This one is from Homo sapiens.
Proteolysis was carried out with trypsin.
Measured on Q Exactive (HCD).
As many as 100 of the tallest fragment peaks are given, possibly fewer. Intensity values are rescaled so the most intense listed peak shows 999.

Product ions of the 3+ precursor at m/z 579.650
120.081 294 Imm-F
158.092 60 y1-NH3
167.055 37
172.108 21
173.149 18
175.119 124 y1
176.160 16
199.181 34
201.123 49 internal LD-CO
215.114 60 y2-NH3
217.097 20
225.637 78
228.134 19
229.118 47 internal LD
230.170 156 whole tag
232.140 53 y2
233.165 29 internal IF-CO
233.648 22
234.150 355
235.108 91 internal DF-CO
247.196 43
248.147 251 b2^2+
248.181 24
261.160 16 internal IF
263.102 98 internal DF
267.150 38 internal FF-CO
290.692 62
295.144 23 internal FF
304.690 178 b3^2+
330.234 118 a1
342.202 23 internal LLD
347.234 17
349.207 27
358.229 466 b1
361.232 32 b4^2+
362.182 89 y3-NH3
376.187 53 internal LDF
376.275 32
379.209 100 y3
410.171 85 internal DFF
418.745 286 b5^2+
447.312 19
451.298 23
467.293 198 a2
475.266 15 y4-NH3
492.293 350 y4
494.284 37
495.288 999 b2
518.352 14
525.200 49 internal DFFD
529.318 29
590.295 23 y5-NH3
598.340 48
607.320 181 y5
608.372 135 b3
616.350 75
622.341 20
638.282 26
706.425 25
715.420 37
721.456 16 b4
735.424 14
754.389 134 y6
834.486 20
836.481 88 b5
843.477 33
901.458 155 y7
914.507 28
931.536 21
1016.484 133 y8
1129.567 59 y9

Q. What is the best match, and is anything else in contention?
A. [+229.1629]-QHLLDFFDIFGR, very high, 99%